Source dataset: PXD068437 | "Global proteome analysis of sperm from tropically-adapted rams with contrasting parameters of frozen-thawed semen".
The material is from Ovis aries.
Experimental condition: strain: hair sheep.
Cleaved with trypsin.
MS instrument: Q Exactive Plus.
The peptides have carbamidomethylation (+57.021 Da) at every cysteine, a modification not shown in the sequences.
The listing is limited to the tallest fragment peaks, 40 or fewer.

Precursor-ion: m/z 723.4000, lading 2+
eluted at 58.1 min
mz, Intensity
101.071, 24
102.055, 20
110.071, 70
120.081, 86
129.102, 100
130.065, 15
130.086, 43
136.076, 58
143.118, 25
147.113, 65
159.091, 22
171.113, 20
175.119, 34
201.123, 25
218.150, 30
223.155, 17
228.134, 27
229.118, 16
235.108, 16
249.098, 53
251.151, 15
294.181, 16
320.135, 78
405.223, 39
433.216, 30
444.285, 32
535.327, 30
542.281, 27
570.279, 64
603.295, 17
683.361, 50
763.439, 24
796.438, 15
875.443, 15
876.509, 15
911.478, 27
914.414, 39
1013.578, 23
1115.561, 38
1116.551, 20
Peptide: (pyro)-QHAIHIIDFGLAK [confident]
Modifications: cyclisation to pyroglutamate on the N-terminus; Monoisotopic mass: 1444.7827 Da; Error: +1.9 ppm; Explained intensity: 76%; Bonds covered: 10 of 12; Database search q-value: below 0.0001; Protein match: non-specific serine/threonine protein kinase (JEQ12_016783, A0A6P7E4N6); Location: 180-192; Species: Ovis aries; Measured neutral mass: 1444.785 Da
Labelled peaks: imm(Q) 101.071; imm(H) 110.071; imm(F) 120.081; y1-H2O+ 129.102; y1-NH3+ 130.086; int. GL-CO 143.118; y1+ 147.113; int. GL 171.113; y2-NH3+ 201.123; y2+ 218.150; int. IH-CO 223.155; int. ID 229.118; b2+ 249.098; int. IH 251.151; b3+ 320.135; a4+ 405.223; b4+ 433.216; y5+ 535.327; a5+ 542.281; b5+ 570.279; b6+ 683.361; y7+ 763.439; b7+ 796.438; y8+ 876.509; b8+ 911.478; y9+ 1013.578; b10+ 1115.561